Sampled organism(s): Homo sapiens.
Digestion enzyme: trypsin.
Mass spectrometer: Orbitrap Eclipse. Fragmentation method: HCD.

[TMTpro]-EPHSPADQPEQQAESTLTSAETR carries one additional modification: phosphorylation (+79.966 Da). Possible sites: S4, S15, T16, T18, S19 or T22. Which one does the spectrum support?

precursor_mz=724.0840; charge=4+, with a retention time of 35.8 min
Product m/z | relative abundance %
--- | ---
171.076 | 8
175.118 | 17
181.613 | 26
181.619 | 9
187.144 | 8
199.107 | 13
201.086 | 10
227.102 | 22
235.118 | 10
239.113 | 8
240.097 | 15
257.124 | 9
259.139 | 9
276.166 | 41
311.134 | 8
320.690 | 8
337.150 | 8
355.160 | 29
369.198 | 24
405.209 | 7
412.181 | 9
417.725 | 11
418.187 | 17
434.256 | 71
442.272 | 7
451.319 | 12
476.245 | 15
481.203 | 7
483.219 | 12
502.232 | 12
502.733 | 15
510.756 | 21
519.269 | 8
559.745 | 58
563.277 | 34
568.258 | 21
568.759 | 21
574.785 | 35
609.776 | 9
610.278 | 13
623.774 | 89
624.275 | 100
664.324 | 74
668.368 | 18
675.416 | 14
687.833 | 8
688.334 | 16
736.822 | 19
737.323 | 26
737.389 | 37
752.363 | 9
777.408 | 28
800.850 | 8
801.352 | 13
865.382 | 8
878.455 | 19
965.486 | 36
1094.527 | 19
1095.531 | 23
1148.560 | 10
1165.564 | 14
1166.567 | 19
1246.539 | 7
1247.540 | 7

Ion(s) b7²⁺ at 559.745, b8²⁺ at 623.774 and y9 at 965.486: match for S4, no match for S15. A modification at S4 accounts for b7²⁺ at 559.745, b8²⁺ at 623.774 and y9 at 965.486, whereas one at T16 does not. A modification at S4 accounts for b7²⁺ at 559.745, b8²⁺ at 623.774 and y6 at 664.324, whereas one at T18 does not. The modified site is S4, giving [TMTpro]-EPHS[Phospho]PADQPEQQAESTLTSAETR.

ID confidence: very strong
Explained peaks:
* 175.118 = y1
* 276.166 = y2
* 405.209 = y3
* 476.245 = y4
* 563.277 = y5
* 664.324 = y6
* 777.408 = y7
* 878.455 = y8
* 965.486 = y9
* 1094.527 = y10
* 1165.564 = y11
* 434.256 = b1
* 668.368 = b3
* 418.187 = b4²⁺
* 502.232 = b6²⁺
* 559.745 = b7²⁺
* 1246.539 = b8
* 623.774 = b8²⁺
* 736.822 = b10²⁺
* 800.850 = b11²⁺
* 259.139 = y2-NH3
* 737.389 = b4-H3PO4
* 369.198 = b4-H3PO4²⁺
* 417.725 = b5-H3PO4²⁺
* 510.756 = b7-H3PO4²⁺
* 1148.560 = b8-H3PO4
* 574.785 = b8-H3PO4²⁺
* 687.833 = b10-H3PO4²⁺
* 199.107 = internal-PE-CO
* 201.086 = internal-AE
* 227.102 = internal-PE
* 235.118 = internal-PH
* 257.124 = internal-QQ
* 337.150 = internal-QPE-H2O
* 355.160 = internal-QPE
* 412.181 = internal-PADQ
* 483.219 = internal-QPEQ
* 502.733 = b6²⁺ M+1
* 624.275 = b8²⁺ M+1
* 737.323 = b10²⁺ M+1
* 801.352 = b11²⁺ M+1
* 1095.531 = y10 M+1
* 1166.567 = y11 M+1
* 1247.540 = b8 M+1